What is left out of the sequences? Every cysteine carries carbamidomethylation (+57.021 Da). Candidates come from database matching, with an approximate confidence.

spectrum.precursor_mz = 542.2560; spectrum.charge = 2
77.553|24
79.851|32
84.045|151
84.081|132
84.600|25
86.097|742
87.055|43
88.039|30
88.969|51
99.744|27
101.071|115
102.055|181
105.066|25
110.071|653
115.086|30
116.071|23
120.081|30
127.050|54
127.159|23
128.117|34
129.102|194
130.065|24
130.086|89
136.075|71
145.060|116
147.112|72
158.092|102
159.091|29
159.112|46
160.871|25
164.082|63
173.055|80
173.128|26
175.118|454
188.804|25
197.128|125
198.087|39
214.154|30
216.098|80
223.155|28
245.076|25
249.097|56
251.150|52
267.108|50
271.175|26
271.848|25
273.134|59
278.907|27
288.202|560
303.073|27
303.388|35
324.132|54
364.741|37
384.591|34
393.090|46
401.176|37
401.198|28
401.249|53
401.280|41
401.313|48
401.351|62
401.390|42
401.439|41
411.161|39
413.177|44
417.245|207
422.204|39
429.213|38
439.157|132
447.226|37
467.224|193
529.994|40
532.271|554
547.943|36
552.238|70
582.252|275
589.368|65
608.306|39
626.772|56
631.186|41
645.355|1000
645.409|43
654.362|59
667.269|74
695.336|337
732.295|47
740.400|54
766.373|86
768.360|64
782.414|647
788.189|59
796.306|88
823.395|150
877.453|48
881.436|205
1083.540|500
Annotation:
y1 +R	175.118
y2 +I	288.202
y3 +E	417.245
y4 +D	532.271
y5 +L	645.355
y6 +H	782.414
b2 +N[Deamidated]G	173.055
b4 +EH	439.157
b5 +L	552.238
b6 +D	667.269
b7 +E	796.306
y1-NH3	158.092
y2-NH3	271.175
y7-H2O++	447.226
a1	88.039
a2	145.060
a4	411.161
int(HL-CO)	223.155
int(DE)	245.076
int(EH-H2O)	249.097
int(HL)	251.150
int(EH)	267.108
int(GEH)	324.132
imm E-H2O	84.045
imm L/I	86.097
imm E	102.055
imm H	110.071
Sequence: N[Deamidated]GEHLDEIR [0.95]
PTMs: deamidation on N1 | Formula: C44H70N14O18 | Theoretical neutral mass: 1082.4993 Da | Share of listed intensity explained: 57% | Precursor neutral mass: 1082.497 Da | Stretches of unproven order: N1-G2

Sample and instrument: The sample comes from Schistosoma mansoni. Reanalysis of shotgun proteomics data from dissected esophageal fragments of adult Schistosoma mansoni worms, aimed at characterising esophageal gland proteins (such as MEG proteins) as potential vaccine antigens. The original design compared esophageal fragments with the posterior male body as a reference proteome. Digestion enzyme: trypsin. Source instrument: Q Exactive HF.